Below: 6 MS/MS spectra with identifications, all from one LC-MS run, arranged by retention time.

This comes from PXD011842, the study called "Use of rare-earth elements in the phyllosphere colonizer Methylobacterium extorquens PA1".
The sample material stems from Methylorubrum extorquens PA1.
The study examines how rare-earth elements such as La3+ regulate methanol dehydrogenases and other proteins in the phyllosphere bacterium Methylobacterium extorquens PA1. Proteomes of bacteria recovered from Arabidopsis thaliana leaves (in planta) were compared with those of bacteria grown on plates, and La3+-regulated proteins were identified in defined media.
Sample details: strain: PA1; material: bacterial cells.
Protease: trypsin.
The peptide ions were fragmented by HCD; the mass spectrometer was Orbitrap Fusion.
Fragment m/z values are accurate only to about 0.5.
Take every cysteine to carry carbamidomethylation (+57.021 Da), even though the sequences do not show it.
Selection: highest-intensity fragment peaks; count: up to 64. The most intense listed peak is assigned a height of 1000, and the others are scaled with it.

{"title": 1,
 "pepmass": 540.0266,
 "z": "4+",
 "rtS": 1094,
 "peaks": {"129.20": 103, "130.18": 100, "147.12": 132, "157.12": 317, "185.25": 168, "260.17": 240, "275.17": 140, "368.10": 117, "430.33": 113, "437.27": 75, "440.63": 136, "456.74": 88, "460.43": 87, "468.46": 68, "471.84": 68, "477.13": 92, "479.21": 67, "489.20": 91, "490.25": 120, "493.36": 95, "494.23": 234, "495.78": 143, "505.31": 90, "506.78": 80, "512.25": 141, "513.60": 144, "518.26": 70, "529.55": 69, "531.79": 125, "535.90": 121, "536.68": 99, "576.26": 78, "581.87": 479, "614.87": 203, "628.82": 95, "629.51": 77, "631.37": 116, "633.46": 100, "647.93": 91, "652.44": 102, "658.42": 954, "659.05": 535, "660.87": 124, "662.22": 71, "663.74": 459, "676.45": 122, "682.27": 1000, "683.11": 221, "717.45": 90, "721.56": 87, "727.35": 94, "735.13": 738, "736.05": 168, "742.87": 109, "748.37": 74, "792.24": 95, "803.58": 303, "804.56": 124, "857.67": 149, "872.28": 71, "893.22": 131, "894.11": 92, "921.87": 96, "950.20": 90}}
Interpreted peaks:
* 147.12 = y1
* 260.17 = y2
* 460.43 = y4
* 717.45 = y6
* 494.23 = y9^2
* 628.82 = y11^2
* 735.13 = y13^2
* 803.58 = y14^2
* 581.87 = y15^3
* 921.87 = y16^2
* 614.87 = y16^3
* 658.42 = y17^3
* 682.27 = y18^3
* 185.25 = b2
* 529.55 = b9^2
* 663.74 = b12^2
* 129.20 = y1-18
* 157.12 = a2
Putative IDs: {"LAMVHHPDRNPGDKEAEIK": "99%"}
Monoisotopic mass: 2156.0797 Da | Order not shown by the fragments: P7-D8, P11-G12, K14-E15, A16-E17

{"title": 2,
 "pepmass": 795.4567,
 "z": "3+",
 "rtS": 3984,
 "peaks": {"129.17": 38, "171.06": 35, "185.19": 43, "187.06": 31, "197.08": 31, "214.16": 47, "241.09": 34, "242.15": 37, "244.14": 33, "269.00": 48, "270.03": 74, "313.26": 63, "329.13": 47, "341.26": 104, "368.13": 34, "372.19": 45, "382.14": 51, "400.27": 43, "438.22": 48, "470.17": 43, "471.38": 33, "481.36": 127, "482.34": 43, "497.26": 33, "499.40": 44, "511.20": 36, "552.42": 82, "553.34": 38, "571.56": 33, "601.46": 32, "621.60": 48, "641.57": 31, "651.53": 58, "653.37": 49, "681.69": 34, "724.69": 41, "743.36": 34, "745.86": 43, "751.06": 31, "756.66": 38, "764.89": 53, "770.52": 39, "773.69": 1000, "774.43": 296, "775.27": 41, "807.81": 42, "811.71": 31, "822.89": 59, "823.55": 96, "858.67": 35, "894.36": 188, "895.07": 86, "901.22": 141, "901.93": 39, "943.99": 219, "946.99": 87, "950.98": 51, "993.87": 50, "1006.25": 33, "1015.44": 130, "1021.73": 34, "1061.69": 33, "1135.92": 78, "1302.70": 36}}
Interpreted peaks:
* 244.14 = y2
* 511.20 = y5
* 773.69 = y16^2
* 822.89 = y17^2
* 858.67 = y18^2
* 894.36 = y19^2
* 943.99 = y20^2
* 400.27 = b5
* 499.40 = b6
* 382.14 = b5-18
* 481.36 = b6-18
* 1015.44 = b12-18
* 482.34 = b6-18 13C
Putative IDs: {"AGGTLVVAAVPPLGEGKVEGAPVAPK": "90%"}
Monoisotopic mass: 2383.3475 Da | Order not shown by the fragments: A1-L5, P11-A21, P22-A24, P25-K26

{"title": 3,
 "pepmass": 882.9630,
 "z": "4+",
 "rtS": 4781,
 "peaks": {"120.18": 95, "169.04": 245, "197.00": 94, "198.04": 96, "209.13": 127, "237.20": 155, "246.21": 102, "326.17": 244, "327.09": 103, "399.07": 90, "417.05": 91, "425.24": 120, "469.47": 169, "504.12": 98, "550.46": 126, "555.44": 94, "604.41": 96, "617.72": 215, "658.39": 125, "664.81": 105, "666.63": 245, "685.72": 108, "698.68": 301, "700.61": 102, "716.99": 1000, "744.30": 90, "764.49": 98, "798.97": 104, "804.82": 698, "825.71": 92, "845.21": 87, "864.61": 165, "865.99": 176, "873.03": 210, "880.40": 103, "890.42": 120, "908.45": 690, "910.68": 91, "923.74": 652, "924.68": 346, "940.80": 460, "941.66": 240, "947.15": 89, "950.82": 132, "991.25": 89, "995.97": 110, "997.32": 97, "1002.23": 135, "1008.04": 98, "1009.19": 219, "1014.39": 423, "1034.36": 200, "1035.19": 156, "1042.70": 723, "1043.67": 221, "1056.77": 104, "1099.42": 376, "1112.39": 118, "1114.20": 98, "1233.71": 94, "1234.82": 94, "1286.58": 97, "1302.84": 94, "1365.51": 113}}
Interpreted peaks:
* 246.21 = y2
* 698.68 = y13^2
* 804.82 = y15^2
* 940.80 = y18^2
* 1042.70 = y20^2
* 1099.42 = y21^2
* 237.20 = b2
* 908.45 = b9
* 1233.71 = b12
* 825.71 = b16^2
* 845.21 = b25^3
* 890.42 = b9-18
* 209.13 = a2
* 880.40 = y8-17 or a9
* 1014.39 = y19^2 or b30^3
* 120.18 = Imm-F
Putative IDs: {"HVPYAGPSVPVEVLGFNGTPDAGDRVIVVPNEAR": "90%"}
Monoisotopic mass: 3527.8161 Da | Order not shown by the fragments: H1-V2, P3-V9, P10-E12, G15-F16, N17-T19, P20-D21, A22-R25, V26-E32, A33-R34

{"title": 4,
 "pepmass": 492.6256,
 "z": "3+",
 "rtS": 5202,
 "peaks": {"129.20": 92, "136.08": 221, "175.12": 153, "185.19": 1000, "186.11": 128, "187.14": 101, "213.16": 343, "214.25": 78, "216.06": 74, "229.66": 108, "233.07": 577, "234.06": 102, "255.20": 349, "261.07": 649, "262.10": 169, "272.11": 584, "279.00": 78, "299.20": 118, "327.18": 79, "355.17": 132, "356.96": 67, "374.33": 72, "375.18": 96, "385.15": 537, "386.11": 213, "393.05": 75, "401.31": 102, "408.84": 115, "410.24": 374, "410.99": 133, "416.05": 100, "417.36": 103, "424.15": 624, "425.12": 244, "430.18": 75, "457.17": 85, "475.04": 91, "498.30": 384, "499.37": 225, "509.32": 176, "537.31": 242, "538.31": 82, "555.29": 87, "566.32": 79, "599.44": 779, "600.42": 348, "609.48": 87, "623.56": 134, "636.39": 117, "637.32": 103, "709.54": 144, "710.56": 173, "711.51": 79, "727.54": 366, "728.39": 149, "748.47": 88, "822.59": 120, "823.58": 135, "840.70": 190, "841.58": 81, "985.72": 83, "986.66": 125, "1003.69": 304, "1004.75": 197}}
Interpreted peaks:
* 175.12 = y1
* 272.11 = y2
* 385.15 = y3
* 498.30 = y4
* 599.44 = y5
* 727.54 = y6
* 840.70 = y7
* 1003.69 = y8
* 213.16 = b2
* 636.39 = b5
* 375.18 = b6^2
* 430.18 = b7-18^2
* 537.31 = b9-18^2
* 185.19 = a2
* 136.08 = Imm-Y
* 600.42 = y5 13C
* 728.39 = y6 13C
* 841.58 = y7 13C
* 1004.75 = y8 13C
Putative IDs: {"VLPYYIQTILPR": "99%"}
Monoisotopic mass: 1474.8548 Da | Order not shown by the fragments: V1-L2, P3-Y4

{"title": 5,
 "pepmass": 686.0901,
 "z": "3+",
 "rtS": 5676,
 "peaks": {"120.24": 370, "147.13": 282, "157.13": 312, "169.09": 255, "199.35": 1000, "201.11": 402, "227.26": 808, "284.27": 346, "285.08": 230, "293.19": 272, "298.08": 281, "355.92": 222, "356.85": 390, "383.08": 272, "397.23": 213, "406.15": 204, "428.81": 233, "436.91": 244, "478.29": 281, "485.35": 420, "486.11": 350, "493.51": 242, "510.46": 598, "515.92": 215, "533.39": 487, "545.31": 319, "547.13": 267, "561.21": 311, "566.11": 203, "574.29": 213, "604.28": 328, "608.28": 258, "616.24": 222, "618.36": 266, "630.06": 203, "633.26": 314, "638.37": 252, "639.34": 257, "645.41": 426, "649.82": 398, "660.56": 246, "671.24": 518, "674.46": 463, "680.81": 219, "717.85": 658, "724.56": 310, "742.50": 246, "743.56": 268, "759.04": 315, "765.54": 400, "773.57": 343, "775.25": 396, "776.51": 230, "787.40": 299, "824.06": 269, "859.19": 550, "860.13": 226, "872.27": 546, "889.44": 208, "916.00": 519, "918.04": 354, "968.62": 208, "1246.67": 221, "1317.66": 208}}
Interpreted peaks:
* 147.13 = y1
* 485.35 = y5
* 742.50 = y8
* 968.62 = y10
* 638.37 = y13^2
* 717.85 = y15^2
* 859.19 = y18^2
* 916.00 = y19^2
* 227.26 = b2
* 397.23 = b4
* 510.46 = b5
* 724.56 = b7
* 545.31 = b11^2
* 199.35 = a2 or b4^2
Putative IDs: {"LLIGLLTGGHLLIEGAPGLAK": "99%"}
Monoisotopic mass: 2055.2456 Da | Order not shown by the fragments: G9-L11, E14-A16, P17-A20

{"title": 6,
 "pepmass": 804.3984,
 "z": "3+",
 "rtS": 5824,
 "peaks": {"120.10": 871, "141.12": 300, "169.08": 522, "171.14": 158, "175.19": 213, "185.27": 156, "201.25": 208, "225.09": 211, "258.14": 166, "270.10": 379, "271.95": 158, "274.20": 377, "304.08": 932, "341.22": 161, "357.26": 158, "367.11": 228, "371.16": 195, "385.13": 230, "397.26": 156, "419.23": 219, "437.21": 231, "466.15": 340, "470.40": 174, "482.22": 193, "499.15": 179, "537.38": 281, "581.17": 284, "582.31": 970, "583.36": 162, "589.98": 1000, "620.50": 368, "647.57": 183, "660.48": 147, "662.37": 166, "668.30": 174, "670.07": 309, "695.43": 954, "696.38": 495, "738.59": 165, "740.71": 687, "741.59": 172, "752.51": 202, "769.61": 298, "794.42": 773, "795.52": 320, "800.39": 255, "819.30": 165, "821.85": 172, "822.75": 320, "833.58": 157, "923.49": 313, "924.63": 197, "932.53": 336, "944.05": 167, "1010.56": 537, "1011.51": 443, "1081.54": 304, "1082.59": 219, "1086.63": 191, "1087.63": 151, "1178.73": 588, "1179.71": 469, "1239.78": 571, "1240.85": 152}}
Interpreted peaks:
* 175.19 = y1
* 304.08 = y2
* 419.23 = y3
* 582.31 = y4
* 695.43 = y5
* 794.42 = y6
* 923.49 = y7
* 1010.56 = y8
* 1081.54 = y9
* 1178.73 = y10
* 589.98 = y10^2
* 740.71 = y13^2
* 821.85 = y14^2
* 258.14 = b3
* 371.16 = b4
* 769.61 = b8
* 932.53 = b9
* 1086.63 = b11
* 120.10 = Imm-F
* 583.36 = y4 13C
* 696.38 = y5 13C
* 795.52 = y6 13C
* 924.63 = y7 13C
* 1082.59 = y9 13C
* 1087.63 = b11 13C
* 1179.71 = y10 13C
Putative IDs: {"AEGLGVEIYPGFPASEVLYDER": "99%"}
Monoisotopic mass: 2410.1693 Da | Order not shown by the fragments: A1-G3, G5-I8, P10-G11